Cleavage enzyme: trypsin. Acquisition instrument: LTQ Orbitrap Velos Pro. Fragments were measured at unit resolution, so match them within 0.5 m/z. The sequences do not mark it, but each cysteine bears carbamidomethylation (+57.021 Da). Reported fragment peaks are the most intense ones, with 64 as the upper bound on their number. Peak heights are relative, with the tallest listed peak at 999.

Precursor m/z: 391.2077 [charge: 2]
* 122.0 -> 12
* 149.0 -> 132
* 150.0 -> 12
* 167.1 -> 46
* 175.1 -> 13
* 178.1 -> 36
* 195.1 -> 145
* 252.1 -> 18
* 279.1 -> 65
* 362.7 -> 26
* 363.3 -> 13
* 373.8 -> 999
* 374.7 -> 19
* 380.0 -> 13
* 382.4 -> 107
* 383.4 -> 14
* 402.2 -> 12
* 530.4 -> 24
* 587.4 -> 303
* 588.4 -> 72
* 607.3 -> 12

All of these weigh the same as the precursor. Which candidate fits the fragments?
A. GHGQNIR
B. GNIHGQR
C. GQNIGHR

Chosen: A (GHGQNIR). In terms of matched b and y ions, the counts are 9 for A, 3 for B and 3 for C.

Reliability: 99%
Fragment matches: 167.1 (a2), 175.1 (y1), 178.1 (b2-NH3), 195.1 (b2), 252.1 (b3), 362.7 (y6++), 382.4 (parent-H2O++), 402.2 (y3), 530.4 (y4), 587.4 (y5), 588.4 (y5 isotope), 607.3 (b6)